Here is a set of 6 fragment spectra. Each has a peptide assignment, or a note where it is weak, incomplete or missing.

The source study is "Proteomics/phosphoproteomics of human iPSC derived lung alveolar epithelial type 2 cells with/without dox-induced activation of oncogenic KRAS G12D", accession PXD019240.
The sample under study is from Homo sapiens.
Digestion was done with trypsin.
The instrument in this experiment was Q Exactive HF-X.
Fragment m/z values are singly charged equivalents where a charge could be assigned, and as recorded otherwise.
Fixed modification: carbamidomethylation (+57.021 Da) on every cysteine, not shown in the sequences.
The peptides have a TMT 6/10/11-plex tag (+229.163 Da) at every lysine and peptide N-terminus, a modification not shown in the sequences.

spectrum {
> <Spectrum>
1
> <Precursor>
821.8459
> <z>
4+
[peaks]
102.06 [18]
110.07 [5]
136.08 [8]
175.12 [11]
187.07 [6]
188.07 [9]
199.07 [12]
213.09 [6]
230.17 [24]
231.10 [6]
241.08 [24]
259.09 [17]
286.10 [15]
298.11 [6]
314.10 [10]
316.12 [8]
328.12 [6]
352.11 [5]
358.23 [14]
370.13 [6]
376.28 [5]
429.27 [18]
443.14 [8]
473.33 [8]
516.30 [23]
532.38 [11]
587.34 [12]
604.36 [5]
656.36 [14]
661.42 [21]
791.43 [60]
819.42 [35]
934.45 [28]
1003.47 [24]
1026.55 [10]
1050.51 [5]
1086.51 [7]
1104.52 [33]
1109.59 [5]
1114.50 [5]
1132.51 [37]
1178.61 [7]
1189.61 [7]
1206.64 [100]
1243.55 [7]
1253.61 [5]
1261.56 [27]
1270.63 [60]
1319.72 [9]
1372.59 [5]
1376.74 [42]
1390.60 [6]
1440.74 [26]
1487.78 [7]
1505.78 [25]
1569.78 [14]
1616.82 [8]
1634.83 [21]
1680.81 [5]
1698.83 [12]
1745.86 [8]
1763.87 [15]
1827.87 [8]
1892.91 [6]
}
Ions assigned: y1 = 175.12, y2 = 532.38, y3 = 661.42, y6 = 1026.55, y8 = 1270.63, y10 = 1440.74, y11 = 1569.78, y12 = 1698.83, y13 = 1827.87, b1 = 358.23, b2 = 429.27, b3 = 516.30, b4 = 587.34, y7-CH4SO = 1109.59, y8-CH4SO = 1206.64, y8-NH3 = 1253.61, y9-CH4SO = 1319.72, y10-CH4SO = 1376.74, y11-CH4SO = 1505.78, y12-CH4SO = 1634.83, y12-H2O = 1680.81, y13-CH4SO = 1763.87, y14-CH4SO = 1892.91, b5-H3PO4 = 656.36, b6-H3PO4 = 819.42, b7-H3PO4 = 934.45, int(EEG-H2O) = 298.11, int(EEG) = 316.12, immonium E = 102.06, immonium Y = 136.08, whole tag = 230.17
Proposed peptide: QASAS[Phospho]YDS[Phospho]EEEEEGLPM[Oxidation]SYDEKR
Conf.: confident, 99%
Runners-up: -
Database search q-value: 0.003 | Organism: Homo sapiens

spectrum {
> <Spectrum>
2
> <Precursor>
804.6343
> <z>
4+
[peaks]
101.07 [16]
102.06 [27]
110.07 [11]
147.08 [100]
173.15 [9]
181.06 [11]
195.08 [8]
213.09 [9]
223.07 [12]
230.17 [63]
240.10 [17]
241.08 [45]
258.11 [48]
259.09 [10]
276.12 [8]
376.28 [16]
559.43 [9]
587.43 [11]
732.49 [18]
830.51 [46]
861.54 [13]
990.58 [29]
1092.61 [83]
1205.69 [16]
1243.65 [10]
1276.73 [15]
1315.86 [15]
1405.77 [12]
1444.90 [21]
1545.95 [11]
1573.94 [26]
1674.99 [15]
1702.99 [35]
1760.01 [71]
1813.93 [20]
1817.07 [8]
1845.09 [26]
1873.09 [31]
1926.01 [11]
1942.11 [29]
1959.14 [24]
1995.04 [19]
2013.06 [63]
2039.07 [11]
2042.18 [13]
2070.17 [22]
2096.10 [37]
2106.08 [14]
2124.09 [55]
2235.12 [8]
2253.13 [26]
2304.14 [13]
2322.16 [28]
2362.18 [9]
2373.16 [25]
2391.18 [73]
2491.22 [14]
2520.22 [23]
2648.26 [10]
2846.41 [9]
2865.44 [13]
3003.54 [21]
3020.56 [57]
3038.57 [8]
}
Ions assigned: y1 = 376.28, y4 = 732.49, y5 = 861.54, y6 = 990.58, b3 = 830.51, b5 = 1092.61, b6 = 1205.69, b7 = 1276.73, b8 = 1405.77, immonium Q = 101.07, immonium E = 102.06, whole tag = 230.17
Proposed peptide: QKDFDIAEQNES[Phospho]S[Phospho]DEESLRK
Conf.: probable, 90%
Runners-up: -
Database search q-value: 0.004 | Organism: Homo sapiens

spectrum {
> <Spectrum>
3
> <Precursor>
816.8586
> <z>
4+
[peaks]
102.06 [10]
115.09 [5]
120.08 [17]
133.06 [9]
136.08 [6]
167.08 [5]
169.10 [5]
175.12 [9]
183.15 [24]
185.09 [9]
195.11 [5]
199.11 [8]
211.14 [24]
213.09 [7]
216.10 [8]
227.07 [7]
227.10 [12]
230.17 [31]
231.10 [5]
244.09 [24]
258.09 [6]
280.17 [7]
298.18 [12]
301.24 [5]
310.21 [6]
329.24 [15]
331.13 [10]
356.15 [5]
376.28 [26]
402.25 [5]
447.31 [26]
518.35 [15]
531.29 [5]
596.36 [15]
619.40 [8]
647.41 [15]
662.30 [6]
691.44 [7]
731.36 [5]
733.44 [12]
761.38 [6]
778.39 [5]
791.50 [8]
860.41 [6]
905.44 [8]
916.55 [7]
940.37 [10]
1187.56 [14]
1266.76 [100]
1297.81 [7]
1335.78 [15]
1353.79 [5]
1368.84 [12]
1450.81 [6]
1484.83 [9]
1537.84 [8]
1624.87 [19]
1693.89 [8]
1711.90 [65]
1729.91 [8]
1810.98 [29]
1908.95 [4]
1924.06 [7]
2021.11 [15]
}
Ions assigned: y1 = 376.28, y2 = 447.31, y3 = 518.35, y4 = 619.40, y5 = 733.44, b4-H3PO4 = 662.30, b6-H3PO4 = 860.41, b6-H2O = 940.37, immonium E = 102.06, immonium F = 120.08, whole tag = 230.17
Proposed peptide: M[Oxidation]SES[Phospho]PTPCS[Phospho]GSSFEETEALVNTAAK
Conf.: unlikely, 20%
Runners-up: M[Oxidation]SES[Phospho]PTPCSGS[Phospho]SFEETEALVNTAAK [unlikely, 20%]; M[Oxidation]SES[Phospho]PTPCSGSS[Phospho]FEETEALVNTAAK [unlikely, 15%]; M[Oxidation]SES[Phospho]PTPCSGSSFEET[Phospho]EALVNTAAK [unlikely, 10%]; none of these [unlikely, 35%]
Localization is not certain.

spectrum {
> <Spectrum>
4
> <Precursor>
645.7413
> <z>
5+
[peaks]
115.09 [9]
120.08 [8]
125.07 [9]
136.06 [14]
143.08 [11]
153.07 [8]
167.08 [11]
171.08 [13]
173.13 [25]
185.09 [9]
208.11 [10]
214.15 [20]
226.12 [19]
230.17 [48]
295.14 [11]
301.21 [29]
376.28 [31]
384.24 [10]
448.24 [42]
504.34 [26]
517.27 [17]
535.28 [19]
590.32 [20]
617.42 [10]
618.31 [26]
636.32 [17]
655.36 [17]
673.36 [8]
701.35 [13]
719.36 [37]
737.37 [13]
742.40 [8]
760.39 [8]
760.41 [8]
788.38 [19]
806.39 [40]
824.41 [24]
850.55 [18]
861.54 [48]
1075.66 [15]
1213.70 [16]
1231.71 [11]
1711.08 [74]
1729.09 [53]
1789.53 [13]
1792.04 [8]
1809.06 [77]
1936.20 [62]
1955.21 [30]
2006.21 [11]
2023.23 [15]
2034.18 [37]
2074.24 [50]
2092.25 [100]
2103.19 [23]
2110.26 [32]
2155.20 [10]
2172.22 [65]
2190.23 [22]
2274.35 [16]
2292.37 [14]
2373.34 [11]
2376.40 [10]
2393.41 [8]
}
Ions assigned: y1 = 376.28, y2 = 504.34, y3 = 617.42, y5 = 861.54, y11 = 1809.06, y13 = 2034.18, b1 = 301.21, b2 = 448.24, b3 = 535.28, b4 = 636.32, b5 = 737.37, b6 = 824.41, y11-H3PO4 = 1711.08, y11-NH3 = 1792.04, y13-H3PO4 = 1936.20, y14-H3PO4 = 2103.19, y15-H3PO4 = 2190.23, b2-CH4SO = 384.24, b3-H2O = 517.27, b4-H2O = 618.31, b5-H2O = 719.36, b6-CH4SO = 760.41, b6-H2O = 806.39, int(PQ) = 226.12, immonium F = 120.08, whole tag = 230.17
Proposed peptide: AM[Oxidation]STTSISS[Phospho]PQPGKLRS[Phospho]PFLQK
Conf.: likely, 80%
Runners-up: AM[Oxidation]STTSIS[Phospho]SPQPGKLRS[Phospho]PFLQK [unlikely, 15%]
Localization is not certain.
Organism: Homo sapiens

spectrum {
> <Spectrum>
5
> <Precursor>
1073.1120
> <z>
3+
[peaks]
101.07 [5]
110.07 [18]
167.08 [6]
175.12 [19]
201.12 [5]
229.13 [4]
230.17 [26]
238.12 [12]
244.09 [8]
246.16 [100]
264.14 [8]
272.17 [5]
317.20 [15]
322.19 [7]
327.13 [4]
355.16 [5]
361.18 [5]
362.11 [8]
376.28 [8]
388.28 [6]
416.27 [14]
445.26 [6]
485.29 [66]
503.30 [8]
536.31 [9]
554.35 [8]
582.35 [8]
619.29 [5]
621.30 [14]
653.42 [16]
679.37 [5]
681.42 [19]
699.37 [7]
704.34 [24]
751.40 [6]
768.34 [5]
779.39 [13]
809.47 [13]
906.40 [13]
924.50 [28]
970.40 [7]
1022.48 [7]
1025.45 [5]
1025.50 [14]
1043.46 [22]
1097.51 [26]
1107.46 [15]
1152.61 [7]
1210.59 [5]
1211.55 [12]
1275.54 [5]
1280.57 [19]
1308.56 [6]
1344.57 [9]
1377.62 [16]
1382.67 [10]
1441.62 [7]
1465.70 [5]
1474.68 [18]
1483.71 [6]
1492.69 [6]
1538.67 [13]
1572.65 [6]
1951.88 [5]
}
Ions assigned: y1 = 175.12, y2 = 246.16, y3 = 361.18, y5 = 621.30, y6 = 768.34, y8 = 970.40, y9 = 1107.46, y11 = 1275.54, b1 = 317.20, b2 = 416.27, b5 = 779.39, b7 = 1022.48, y2-NH3 = 229.13, y6-CH4SO = 704.34, y8-CH4SO = 906.40, y9-CH4SO = 1043.46, y11-CH4SO = 1211.55, y12-H3PO4 = 1344.57, y13-H3PO4 = 1441.62, y14-H3PO4 = 1538.67, y14-CH4SO = 1572.65, b3-H3PO4 = 485.29, b4-H3PO4 = 582.35, b5-H3PO4 = 681.42, b6-H3PO4 = 809.47, b7-H3PO4 = 924.50, b9-H3PO4 = 1152.61, b11-H3PO4 = 1382.67, b12-H3PO4 = 1483.71, a2 = 388.28, a5 = 751.40, int(QD) = 244.09, int(PPS[Phospho]) = 362.11, immonium Q = 101.07, immonium H = 110.07, whole tag = 230.17
Proposed peptide: SVS[Phospho]PVQDLDDDTPPS[Phospho]PAHSDM[Oxidation]PYDAR
Conf.: confident, 99%
Runners-up: -
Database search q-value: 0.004 | Organism: Homo sapiens

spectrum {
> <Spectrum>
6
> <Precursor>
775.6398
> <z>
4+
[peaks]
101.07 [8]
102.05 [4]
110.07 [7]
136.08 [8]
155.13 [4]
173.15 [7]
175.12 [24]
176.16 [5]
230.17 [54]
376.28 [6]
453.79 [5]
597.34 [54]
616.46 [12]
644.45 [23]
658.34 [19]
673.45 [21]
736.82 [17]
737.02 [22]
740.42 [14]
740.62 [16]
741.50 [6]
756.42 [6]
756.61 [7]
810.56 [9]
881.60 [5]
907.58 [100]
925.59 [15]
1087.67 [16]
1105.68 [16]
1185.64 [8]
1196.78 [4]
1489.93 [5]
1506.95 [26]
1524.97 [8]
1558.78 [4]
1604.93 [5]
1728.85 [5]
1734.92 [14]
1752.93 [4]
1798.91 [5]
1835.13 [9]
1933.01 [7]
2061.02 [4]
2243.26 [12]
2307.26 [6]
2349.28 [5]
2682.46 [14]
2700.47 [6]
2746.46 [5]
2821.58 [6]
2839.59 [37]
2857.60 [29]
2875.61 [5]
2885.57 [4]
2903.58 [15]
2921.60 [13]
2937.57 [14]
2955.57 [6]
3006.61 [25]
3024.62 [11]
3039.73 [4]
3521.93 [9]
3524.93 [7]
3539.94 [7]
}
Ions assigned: y1 = 175.12, y5 = 597.34, b2 = 644.45, b3 = 741.50, b5 = 925.59, y14-H3PO4 = 1798.91, b5-H2O = 907.58, b7-H3PO4 = 1105.68, b7-H2O = 1185.64, a2 = 616.46, immonium E = 102.05, whole tag = 230.17
Proposed peptide: GKPPSPT[Phospho]PWSGSNM[Oxidation]KS[Phospho]PPVER
Conf.: possible, 55%
Runners-up: GKPPSPT[Phospho]PWS[Phospho]GSNM[Oxidation]KSPPVER [unlikely, 15%]; GKPPSPT[Phospho]PWSGS[Phospho]NM[Oxidation]KSPPVER [unlikely, 10%]; GKPPS[Phospho]PTPWSGSNM[Oxidation]KS[Phospho]PPVER [unlikely, 5%]; none of these [unlikely, 15%]
Localization is not certain.
Organism: Homo sapiens